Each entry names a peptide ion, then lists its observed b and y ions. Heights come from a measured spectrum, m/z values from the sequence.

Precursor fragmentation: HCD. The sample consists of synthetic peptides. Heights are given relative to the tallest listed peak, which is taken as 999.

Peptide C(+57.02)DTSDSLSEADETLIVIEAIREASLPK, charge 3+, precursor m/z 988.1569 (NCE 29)
147.113	33	y1
244.166	357	y2
276.065	308	b2
377.113	284	b3
464.145	35	b4
579.172	147	b5
663.393	39	y12²⁺
666.204	110	b6
719.935	41	y13²⁺
779.288	87	b7
800.462	45	y7
827.001	37	y15²⁺
891.522	96	y16²⁺
949.036	185	y17²⁺
984.554	337	y18²⁺
1049.076	276	y19²⁺
1092.592	999	y20²⁺
1149.134	335	y21²⁺
1192.650	261	y22²⁺
1226.710	68	y11
1250.163	198	y23²⁺
1293.679	295	y24²⁺
1344.203	197	y25²⁺

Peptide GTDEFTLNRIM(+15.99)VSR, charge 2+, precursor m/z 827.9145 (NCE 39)
159.076	166	b2
175.119	999	y1
262.151	274	y2
274.103	402	b3
361.219	240	y3
403.146	318	b4
508.255	33	y4
517.749	19	b9²⁺
550.214	54	b5
621.339	52	y5
626.845	31	y10²⁺
651.262	44	b6
691.366	68	y11²⁺
764.346	31	b7
1034.490	147	b9
1147.574	39	b10

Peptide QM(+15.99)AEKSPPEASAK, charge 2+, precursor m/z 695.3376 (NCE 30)
147.113	151	y1
218.150	312	y2
276.101	260	b2
305.182	311	y3
376.219	358	y4
699.367	916	y7
786.399	999	y8
914.494	308	y9
1114.574	346	y11
1243.562	163	b12

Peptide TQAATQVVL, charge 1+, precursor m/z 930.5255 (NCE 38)
230.114	999	b2
301.151	610	b3
372.188	188	b4
473.235	49	b5
601.294	18	b6

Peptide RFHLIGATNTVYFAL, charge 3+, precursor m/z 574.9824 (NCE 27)
132.102	623	y1
203.139	512	y2
350.207	80	y3
362.716	68	b6²⁺
398.235	143	b7²⁺
505.780	83	b9²⁺
556.304	994	b10²⁺
605.838	999	b11²⁺
667.404	151	b5
687.370	972	b12²⁺
724.425	77	b6
760.904	292	b13²⁺
796.423	620	b14²⁺
1210.669	131	b11

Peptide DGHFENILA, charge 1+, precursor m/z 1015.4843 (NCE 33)
310.115	980	b3
457.183	610	b4
586.226	687	b5
700.269	999	b6
813.353	617	b7
843.436	25	y7
926.437	147	b8

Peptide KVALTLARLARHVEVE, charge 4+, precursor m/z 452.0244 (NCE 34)
148.060	999	y1
228.171	72	b2
247.129	170	y2
299.208	32	b3
398.600	13	b11³⁺
412.292	21	b4
444.286	128	b12³⁺
477.309	108	b13³⁺
520.323	794	b14³⁺
553.346	119	b15³⁺
590.333	34	y10²⁺
597.396	33	b11²⁺
646.875	37	y11²⁺
665.925	19	b12²⁺
697.399	75	y12²⁺
715.459	23	b13²⁺
753.941	55	y13²⁺
779.981	177	b14²⁺
789.460	44	y14²⁺

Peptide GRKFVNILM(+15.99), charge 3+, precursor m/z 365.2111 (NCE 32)
166.053	999	y1
214.130	165	b2
245.150	260	b4²⁺
279.137	50	y2
342.225	616	b3
351.706	112	b6²⁺
408.248	138	b7²⁺
489.293	360	b4
588.362	229	b5
702.405	587	b6
815.489	253	b7

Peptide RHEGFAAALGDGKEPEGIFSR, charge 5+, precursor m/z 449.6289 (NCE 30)
175.119	100	y1
205.113	59	y3²⁺
212.109	10	b3²⁺
240.619	25	b4²⁺
261.655	15	y4²⁺
262.151	187	y2
294.167	22	b2
314.154	186	b5²⁺
349.672	846	b6²⁺
385.191	999	b7²⁺
403.214	28	y7²⁺
409.219	726	y3
420.709	383	b8²⁺
423.210	18	b3
477.251	25	b9²⁺
480.231	52	b4
505.762	12	b10²⁺
522.303	48	y4
531.783	15	y9²⁺
560.293	80	y10²⁺
563.275	8	b11²⁺
579.325	209	y5
591.786	7	b12²⁺
617.807	43	y11²⁺
627.300	132	b5
646.318	230	y12²⁺
655.834	9	b13²⁺
698.337	209	b6
702.859	14	y13²⁺
708.367	22	y6
720.355	30	b14²⁺
769.374	251	b7
805.420	433	y7
840.411	186	b8
861.913	13	b17²⁺
934.463	103	y8
953.495	14	b9